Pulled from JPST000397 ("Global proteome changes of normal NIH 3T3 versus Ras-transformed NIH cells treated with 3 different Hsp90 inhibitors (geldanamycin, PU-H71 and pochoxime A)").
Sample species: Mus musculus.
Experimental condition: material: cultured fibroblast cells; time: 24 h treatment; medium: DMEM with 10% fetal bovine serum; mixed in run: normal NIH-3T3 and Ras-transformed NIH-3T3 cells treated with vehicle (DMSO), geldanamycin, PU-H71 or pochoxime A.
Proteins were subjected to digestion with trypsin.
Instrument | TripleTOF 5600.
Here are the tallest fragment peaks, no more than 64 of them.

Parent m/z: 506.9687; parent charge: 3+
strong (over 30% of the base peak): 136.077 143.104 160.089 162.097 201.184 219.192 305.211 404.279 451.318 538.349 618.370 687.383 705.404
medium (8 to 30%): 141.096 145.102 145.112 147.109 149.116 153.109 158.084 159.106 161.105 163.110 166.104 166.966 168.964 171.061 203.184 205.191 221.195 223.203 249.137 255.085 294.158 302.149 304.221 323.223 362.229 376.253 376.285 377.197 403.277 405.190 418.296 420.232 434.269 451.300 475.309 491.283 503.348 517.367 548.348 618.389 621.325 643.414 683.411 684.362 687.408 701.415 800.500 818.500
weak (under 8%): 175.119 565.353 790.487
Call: (itraq8)-VVDSLYSK(itraq8)
Certainty: firm
Modifications: an iTRAQ 8-plex tag on the N-terminus and an iTRAQ 8-plex tag on K8; Chemical formula: C55[13C]14H115N15[15N]2O20; Explained intensity: 35%; Cleavages seen: 7 of 7; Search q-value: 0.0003; Neutral mass: 1517.884 Da
Fragment assignments: 451.318 y(1)+ +K(itraq8), 538.349 y(2)+ +S, 701.415 y(3)+ +Y, 404.279 b(1)+ +(itraq8)-V, 503.348 b(2)+ +V, 618.370 b(3)+ +D, 705.404 b(4)+ +S, 818.500 b(5)+ +L, 683.411 y(3)-H2O+, 687.408 b(4)-H2O+, 376.285 a(1)+, 136.077 imm Y, 305.211 cleaved tag